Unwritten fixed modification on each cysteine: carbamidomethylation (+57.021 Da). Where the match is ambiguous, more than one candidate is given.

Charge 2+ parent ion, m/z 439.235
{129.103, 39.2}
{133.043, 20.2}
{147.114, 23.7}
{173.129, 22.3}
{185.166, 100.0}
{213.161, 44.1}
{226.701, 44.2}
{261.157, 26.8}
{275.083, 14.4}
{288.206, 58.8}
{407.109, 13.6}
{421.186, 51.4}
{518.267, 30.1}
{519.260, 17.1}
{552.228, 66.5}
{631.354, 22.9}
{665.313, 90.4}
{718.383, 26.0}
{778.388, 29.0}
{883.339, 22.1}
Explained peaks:
- 147.114: y1 +K
- 261.157: y2 +N
- 421.186: y3 +C
- 552.228: y4 +M
- 665.313: y5 +L
- 213.161: b2 +VL
- 129.103: y1-18
- 185.166: a2
- 275.083: internal-CN
- 133.043: C(cam) immonium
Suggested sequence: VLLMCNK, 99%
Mods: only the fixed ones; Theoretical neutral mass: 876.4561 Da; Cleavages seen: 5 of 6; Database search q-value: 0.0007; Peptide ends: one end was not made by the enzyme

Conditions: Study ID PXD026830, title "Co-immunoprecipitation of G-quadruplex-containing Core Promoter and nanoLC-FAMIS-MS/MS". The sample derives from Homo sapiens. Conditions of this sample: strain: HEK293T; material: nuclear extract; extract: pull-down with biotinylated G4-containing core promoter DNA; treatment: vehicle (DMSO). Cleavage enzyme: trypsin. Instrument: Orbitrap Exploris 480, HCD.